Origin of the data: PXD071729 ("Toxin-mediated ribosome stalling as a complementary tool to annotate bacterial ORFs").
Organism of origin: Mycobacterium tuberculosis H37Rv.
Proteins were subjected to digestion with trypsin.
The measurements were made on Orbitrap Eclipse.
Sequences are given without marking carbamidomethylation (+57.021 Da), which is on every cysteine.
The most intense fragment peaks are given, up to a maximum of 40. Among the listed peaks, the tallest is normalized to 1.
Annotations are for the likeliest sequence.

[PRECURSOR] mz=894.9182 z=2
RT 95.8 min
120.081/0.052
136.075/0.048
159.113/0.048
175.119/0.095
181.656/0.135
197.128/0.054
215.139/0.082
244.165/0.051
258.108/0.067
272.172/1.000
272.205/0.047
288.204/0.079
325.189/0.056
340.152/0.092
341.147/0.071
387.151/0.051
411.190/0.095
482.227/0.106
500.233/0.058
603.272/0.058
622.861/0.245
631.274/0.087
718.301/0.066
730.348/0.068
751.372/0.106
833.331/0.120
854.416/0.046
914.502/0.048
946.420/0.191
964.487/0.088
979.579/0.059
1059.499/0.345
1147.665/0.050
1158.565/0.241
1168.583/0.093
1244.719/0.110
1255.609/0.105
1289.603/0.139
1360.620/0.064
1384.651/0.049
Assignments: 175.119 y1, 215.139 a2, 258.108 int DAA, 272.172 y2, 340.152 b3-H2O, 411.190 b4-H2O, 482.227 b5-H2O, 500.233 b5, 603.272 y5, 631.274 b6, 718.301 y6, 730.348 b7, 833.331 y7, 946.420 y8, 1059.499 y9, 1158.565 y10, 1289.603 y11, 1384.651 b13-H2O
Sequences that fit:
* ELDAAMVLIDDESDPR (confidence 0.99)
Elemental formula: C74H121N19O30S; Intensity explained: 63%; Bond coverage: 9 of 15; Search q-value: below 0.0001; Protein: Nudix hydrolase domain-containing protein (Rv3672c, I6XHX8); Residues: 258-273; Species: Mycobacterium tuberculosis; Observed mass: 1787.822 Da; Order not fixed by the main ion series: E1-A5, E12-D14